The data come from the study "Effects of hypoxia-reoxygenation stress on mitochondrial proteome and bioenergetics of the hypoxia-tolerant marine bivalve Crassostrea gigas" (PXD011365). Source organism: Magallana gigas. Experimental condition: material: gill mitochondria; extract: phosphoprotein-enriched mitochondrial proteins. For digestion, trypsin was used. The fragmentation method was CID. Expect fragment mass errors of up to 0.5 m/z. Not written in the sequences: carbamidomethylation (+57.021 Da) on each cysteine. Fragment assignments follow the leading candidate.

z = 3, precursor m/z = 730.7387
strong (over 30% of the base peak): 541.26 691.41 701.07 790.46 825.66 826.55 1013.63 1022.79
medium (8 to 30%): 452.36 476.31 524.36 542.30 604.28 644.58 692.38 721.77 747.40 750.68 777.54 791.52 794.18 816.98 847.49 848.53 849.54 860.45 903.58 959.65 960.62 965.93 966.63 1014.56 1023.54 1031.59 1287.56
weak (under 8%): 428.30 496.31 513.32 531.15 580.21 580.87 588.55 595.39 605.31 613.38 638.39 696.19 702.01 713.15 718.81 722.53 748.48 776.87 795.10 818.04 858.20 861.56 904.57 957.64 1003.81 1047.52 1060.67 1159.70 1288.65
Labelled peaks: 476.31 y4, 604.28 y5 +Q, 691.41 y6 +S, 790.46 y7 +V, 903.58 y8 +I, 452.36 y8^2, 1031.59 y9 +Q, 776.87 y14^2, 825.66 y15^2 +P, 1003.81 y18^2 +ENL, 428.30 b4, 541.26 b5 +L, 638.39 b6 +P, 1060.67 b10, 1159.70 b11 +V, 644.58 b12^2 +Q, 701.07 b13^2 +I, 750.68 b14^2 +V, 794.18 b15^2 +S, 858.20 b16^2 +Q, 965.93 b18^2 +DT, 1022.79 b19^2 +I, 524.36 b5-NH3, 513.32 a5, 1013.63 b19-H2O^2 or y9-H2O, 542.30 b5 iso1, 605.31 y5 iso1, 692.38 y6 iso1, 791.52 y7 iso1, 904.57 y8 iso1
ID: LAENLPPPEVVQIVSQDTIK, probability 99%
Modified residues: none
Calculated mass: 2189.1943 Da
Precursor mass error: -0.0 ppm
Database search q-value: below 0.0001
Observed mass: 2189.194 Da